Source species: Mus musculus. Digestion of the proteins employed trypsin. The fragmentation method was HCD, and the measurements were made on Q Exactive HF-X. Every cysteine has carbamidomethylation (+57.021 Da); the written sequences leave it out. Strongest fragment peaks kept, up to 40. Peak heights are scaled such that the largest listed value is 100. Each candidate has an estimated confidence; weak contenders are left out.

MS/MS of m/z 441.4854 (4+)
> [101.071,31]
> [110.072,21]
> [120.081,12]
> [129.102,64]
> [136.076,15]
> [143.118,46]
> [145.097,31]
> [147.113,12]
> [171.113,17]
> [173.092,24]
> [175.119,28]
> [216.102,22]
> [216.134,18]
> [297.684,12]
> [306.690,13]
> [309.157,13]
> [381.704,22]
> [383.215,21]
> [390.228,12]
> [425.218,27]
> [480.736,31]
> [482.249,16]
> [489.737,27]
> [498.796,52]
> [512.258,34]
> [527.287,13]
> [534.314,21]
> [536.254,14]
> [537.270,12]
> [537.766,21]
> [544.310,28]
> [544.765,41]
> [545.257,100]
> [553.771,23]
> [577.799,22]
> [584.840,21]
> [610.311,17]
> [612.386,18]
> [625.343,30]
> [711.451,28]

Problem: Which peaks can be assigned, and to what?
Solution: 175.119 y1, 383.215 y3, 512.258 y4, 625.343 y5, 381.704 y6^2, 425.218 y7^2, 489.737 y8^2, 553.771 y9^2, 610.311 y10^2, 216.134 b2, 544.310 b5, 480.736 y8-18^2, 544.765 y9-18^2, 545.257 y9-17^2, 527.287 b5-17, 101.071 Imm-Q, 110.072 Imm-H

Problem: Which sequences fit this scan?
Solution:
  SKLSQLQESHLEAHR (0.99)

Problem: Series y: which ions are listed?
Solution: y1, y3, y4, y5, y6, y7, y8, y9 and y10.

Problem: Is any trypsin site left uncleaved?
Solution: missed=1; after K2.

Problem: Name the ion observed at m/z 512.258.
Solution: That's y4 at m/z 512.258, in other words the last 4 residues (EAHR), charge 1+.